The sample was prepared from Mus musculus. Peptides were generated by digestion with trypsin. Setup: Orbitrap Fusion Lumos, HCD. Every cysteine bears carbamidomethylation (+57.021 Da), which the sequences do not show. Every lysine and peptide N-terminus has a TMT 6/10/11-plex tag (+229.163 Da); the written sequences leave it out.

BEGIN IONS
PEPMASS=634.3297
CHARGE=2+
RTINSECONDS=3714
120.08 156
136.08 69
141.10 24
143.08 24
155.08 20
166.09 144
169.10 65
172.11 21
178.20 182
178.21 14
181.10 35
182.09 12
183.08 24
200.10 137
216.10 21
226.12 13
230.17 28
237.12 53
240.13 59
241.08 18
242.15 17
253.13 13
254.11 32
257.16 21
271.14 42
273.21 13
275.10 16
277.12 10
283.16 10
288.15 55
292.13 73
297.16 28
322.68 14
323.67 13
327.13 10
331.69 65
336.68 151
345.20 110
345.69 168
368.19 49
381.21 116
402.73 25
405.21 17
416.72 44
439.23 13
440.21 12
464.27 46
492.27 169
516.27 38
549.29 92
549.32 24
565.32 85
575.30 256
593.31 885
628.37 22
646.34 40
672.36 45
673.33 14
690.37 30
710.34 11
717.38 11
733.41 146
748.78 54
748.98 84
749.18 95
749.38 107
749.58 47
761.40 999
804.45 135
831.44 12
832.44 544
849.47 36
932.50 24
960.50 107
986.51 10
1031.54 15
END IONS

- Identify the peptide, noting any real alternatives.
  DFTPAAQAAF
How sure: high, 99%
Could also be: none

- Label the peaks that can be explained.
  {"120.08": "Imm-F", "141.10": "internal PA-CO", "143.08": "internal AA", "166.09": "y1", "169.10": "internal PA", "172.11": "internal AQ-CO", "200.10": "internal AQ", "230.17": "tag ion", "237.12": "y2", "240.13": "internal PAA", "271.14": "internal AAQ", "345.20": "b1", "368.19": "internal PAAQ", "439.23": "internal PAAQA", "464.27": "a2", "492.27": "b2", "565.32": "a3", "575.30": "b3-H2O", "593.31": "b3", "672.36": "b4-H2O", "690.37": "b4", "733.41": "a5", "761.40": "b5", "804.45": "a6", "832.44": "b6", "932.50": "a7", "960.50": "b7", "1031.54": "b8"}